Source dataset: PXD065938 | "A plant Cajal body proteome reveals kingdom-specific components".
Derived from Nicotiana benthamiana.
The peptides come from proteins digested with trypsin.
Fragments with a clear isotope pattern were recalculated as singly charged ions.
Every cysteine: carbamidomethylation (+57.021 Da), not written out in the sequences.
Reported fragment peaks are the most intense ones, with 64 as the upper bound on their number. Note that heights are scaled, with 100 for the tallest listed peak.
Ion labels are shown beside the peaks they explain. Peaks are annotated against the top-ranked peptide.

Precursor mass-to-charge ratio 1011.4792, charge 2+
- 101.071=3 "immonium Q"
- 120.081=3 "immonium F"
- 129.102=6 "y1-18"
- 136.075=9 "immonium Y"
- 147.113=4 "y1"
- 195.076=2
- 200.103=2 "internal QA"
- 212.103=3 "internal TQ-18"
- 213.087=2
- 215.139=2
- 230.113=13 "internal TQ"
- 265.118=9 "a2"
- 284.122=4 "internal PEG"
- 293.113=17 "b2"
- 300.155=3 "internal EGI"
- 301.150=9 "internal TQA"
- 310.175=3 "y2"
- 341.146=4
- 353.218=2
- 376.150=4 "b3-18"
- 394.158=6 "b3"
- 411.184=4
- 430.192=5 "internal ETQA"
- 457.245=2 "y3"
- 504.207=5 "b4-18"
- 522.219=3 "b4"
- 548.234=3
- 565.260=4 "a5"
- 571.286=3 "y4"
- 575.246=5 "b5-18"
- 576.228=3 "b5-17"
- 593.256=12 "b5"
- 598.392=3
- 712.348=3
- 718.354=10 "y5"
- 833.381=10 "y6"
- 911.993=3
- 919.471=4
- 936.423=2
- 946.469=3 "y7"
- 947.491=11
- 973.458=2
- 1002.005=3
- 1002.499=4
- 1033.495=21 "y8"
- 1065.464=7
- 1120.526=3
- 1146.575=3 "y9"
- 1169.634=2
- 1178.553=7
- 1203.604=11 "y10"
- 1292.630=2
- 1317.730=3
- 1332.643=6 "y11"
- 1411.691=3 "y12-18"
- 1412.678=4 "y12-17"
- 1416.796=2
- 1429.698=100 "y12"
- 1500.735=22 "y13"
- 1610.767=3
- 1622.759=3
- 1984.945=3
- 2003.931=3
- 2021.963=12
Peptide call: YETQAPEGISIDFNFYK
How sure: near certain, 99%
Also possible: none
Calculated monoisotopic mass: 2020.9418 Da; Explained intensity: 76%; Cleavages seen: 15 of 16; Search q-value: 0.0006